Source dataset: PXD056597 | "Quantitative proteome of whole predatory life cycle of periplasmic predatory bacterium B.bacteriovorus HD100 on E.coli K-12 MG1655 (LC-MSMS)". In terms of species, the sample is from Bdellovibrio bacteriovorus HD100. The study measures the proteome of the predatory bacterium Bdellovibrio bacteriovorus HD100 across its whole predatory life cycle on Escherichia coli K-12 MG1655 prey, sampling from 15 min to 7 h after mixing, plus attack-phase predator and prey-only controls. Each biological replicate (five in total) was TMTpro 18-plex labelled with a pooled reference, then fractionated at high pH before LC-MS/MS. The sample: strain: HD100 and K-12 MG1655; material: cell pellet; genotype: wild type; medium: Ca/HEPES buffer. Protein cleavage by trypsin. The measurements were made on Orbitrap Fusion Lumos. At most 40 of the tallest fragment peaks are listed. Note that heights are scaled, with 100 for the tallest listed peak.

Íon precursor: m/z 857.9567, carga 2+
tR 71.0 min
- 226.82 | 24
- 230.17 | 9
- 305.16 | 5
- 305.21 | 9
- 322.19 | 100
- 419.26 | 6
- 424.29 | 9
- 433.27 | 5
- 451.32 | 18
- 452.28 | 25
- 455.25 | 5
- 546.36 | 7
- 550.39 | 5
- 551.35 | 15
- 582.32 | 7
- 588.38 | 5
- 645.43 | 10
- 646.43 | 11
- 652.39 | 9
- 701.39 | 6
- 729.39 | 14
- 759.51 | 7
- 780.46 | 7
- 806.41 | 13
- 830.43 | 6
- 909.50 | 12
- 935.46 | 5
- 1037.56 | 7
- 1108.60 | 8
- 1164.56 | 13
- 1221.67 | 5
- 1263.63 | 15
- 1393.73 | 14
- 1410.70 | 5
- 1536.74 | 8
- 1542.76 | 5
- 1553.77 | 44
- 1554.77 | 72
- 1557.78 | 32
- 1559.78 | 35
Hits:
1) (tmtpro)-FVTQEQALGDFR	very strong, 99%
Modified residues: a TMTpro tag on the N-terminus
Molecular formula: C71[13C]7H120N18[15N]2O23
Precursor mass error: -1.3 ppm
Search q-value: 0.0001
From protein: Cell division protein FtsX (ftsX, Q6MRC2)
Residues whose order the peaks leave open: G9-D10, F11-R12
Fragment assignments:
- 226.82 | 24 "unknown"
- 230.17 | 9 "unknown"
- 305.16 | 5 "y2-NH3"
- 305.21 | 9 "whole tag"
- 322.19 | 100 "y2"
- 419.26 | 6 "unknown"
- 424.29 | 9 "a1"
- 433.27 | 5 "unknown"
- 451.32 | 18 "unknown"
- 452.28 | 25 "b1"
- 455.25 | 5 "unknown"
- 546.36 | 7 "unknown"
- 550.39 | 5 "unknown"
- 551.35 | 15 "b2"
- 582.32 | 7 "unknown"
- 588.38 | 5 "unknown"
- 645.43 | 10 "unknown"
- 646.43 | 11 "unknown"
- 652.39 | 9 "b3"
- 701.39 | 6 "unknown"
- 729.39 | 14 "unknown"
- 759.51 | 7 "unknown"
- 780.46 | 7 "b4"
- 806.41 | 13 "y7"
- 830.43 | 6 "unknown"
- 909.50 | 12 "b5"
- 935.46 | 5 "y8"
- 1037.56 | 7 "b6"
- 1108.60 | 8 "b7"
- 1164.56 | 13 "y10"
- 1221.67 | 5 "b8"
- 1263.63 | 15 "y11"
- 1393.73 | 14 "b10"
- 1410.70 | 5 "unknown"
- 1536.74 | 8 "unknown"
- 1542.76 | 5 "unknown"
- 1553.77 | 44 "unknown"
- 1554.77 | 72 "unknown"
- 1557.78 | 32 "unknown"
- 1559.78 | 35 "unknown"